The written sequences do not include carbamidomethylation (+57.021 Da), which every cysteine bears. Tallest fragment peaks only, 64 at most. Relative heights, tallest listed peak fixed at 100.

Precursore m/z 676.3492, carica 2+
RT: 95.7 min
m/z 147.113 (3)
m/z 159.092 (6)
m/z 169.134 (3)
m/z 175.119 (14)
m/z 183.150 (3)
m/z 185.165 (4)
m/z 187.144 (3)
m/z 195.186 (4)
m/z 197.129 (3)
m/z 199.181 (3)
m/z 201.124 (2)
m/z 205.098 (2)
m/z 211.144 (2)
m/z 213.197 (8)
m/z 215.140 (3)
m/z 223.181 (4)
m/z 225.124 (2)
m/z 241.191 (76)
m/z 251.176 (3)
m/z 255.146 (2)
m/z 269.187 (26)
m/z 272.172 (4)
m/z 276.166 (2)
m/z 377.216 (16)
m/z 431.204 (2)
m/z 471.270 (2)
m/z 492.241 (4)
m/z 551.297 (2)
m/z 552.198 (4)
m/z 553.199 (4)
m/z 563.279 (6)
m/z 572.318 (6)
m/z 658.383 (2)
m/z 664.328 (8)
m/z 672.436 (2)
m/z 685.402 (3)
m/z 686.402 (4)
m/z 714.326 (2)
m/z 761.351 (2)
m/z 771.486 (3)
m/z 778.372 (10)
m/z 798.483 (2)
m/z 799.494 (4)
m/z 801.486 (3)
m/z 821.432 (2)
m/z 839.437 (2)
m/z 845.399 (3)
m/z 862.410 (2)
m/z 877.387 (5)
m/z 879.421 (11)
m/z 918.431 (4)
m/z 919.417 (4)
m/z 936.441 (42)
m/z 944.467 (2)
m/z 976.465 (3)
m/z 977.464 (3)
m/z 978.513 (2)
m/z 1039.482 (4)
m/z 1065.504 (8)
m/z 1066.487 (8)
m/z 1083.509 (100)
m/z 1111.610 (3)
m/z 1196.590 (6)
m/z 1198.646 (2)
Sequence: (+42.01)-IIFGTNTADTTR (likely)
Annotated peaks:
1083.51 → y_10
241.19 → a_2
936.44 → y_9
269.19 → b_2
377.22 → y_3
175.12 → y_1
879.42 → y_8
778.37 → y_7
1066.49 → y_10-NH3
664.33 → y_6
1065.50 → y_10-H2O
563.28 → y_5
1196.59 → y_11
919.42 → y_9-NH3
492.24 → y_4
918.43 → y_9-H2O
251.18 → b_2-H2O
205.10 → internal FG
761.35 → y_7-NH3
276.17 → y_2
431.20 → y_8-H2O 2+

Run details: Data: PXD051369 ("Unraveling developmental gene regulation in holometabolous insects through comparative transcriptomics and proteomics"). Organism(s): Bombyx mori. Sample details: material: whole animal; time: egg, freshly laid (white); stage: egg. Digestion of the proteins employed trypsin. Run on Orbitrap Exploris 480, fragmented with HCD.